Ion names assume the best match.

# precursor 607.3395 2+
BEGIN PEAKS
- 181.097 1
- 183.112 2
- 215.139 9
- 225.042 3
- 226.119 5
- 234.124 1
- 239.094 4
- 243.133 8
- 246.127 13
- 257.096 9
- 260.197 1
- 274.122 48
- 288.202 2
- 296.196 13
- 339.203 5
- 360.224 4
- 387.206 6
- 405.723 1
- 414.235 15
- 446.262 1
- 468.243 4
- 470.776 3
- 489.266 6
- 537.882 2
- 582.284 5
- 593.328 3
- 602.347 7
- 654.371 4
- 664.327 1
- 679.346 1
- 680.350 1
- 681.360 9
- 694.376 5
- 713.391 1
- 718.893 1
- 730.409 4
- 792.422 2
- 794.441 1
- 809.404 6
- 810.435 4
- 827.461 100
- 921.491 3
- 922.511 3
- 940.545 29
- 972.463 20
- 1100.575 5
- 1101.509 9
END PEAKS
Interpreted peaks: y3 = 360.224 | y4 = 489.266 | y5 = 602.347 | y6 = 730.409 | y7 = 827.461 | y7^2 = 414.235 | y8 = 940.545 | y8^2 = 470.776 | y9 = 1100.575 | b2 = 274.122 | b3 = 387.206 | y7-17 = 810.435 | y7-17^2 = 405.723 | a2 = 246.127 | int. IE-28 = 215.139 | int. PQ = 226.119 | int. IE = 243.133 | int. LPQ = 339.203 | int. PQIE = 468.243 | int. PQIEN = 582.284 | int. PQIENV = 681.360
Top candidate: LC[Carbamidomethyl]LPQIENVK - confident
Mods: carbamidomethylation on C2 | Elemental formula: C53H92N14O16S | Calculated mass: 1212.6536 Da | Matched intensity: 74% | Species: Homo sapiens

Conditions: The biological source of the sample is Homo sapiens. Recorded for this sample: material: exosomes (extracellular vesicles) from AML blasts; clinical group: acute myeloid leukemia; method: LC-MS/MS, Q Exactive. The proteins underwent trypsin digestion. MS2 fragmentation method: HCD.